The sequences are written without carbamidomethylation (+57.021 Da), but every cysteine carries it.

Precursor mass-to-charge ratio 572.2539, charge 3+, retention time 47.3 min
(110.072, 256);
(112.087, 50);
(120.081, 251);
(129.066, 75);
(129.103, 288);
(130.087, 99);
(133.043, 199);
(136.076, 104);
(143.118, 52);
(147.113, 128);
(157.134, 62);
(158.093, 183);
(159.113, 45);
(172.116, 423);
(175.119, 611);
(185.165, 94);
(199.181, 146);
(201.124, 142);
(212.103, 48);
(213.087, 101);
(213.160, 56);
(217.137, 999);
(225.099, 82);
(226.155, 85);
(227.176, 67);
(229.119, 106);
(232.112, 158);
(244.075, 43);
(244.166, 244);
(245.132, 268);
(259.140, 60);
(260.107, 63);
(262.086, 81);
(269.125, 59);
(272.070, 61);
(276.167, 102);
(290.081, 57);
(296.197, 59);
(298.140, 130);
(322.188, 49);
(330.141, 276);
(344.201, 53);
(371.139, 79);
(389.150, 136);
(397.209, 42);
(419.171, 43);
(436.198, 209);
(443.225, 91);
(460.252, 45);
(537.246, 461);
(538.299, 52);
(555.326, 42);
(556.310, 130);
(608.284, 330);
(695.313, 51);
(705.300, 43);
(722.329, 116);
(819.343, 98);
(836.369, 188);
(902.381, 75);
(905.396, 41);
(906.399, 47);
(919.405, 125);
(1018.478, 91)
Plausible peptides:
1. MIVECVM[+15.9949]NNATCTR (prob. 0.99)
PTMs: oxidation on M7; Precursor error: +5.4 ppm; Bonds covered: 9 of 13; Protein: Fatty acid-binding protein 5 (Fabp5, Q05816); Organism: Mus musculus; Order not shown by the fragments: M1-I2, E4-M7
Peak labels: imm(R-17) at 112.087 | imm(C(cam)) at 133.043 | y1-17 at 158.093 | y1 at 175.119 | internal IV-28 at 185.165 | internal VE-28 at 201.124 | internal IV at 213.160 | a2 at 217.137 | internal VE at 229.119 | internal CV-28 at 232.112 | b2 at 245.132 | y2-17 at 259.140 | internal CV at 260.107 | internal M[+15.9949]N at 262.086 | y4^2 at 269.125 | internal EC-18 at 272.070 | y2 at 276.167 | internal EC at 290.081 | b3 at 344.201 | internal VEC-18 at 371.139 | internal VEC at 389.150 | y3-17 at 419.171 | y3 at 436.198 | y4 at 537.246 | y5 at 608.284 | y6-17 at 705.300 | y6 at 722.329 | y7-17 at 819.343 | y7 at 836.369 | y8-64 at 919.405 | y9-64 at 1018.478

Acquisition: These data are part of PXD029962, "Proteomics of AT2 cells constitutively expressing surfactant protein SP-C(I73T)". Derived from Mus musculus. Digestion enzyme: trypsin. Measured on Q Exactive HF (HCD).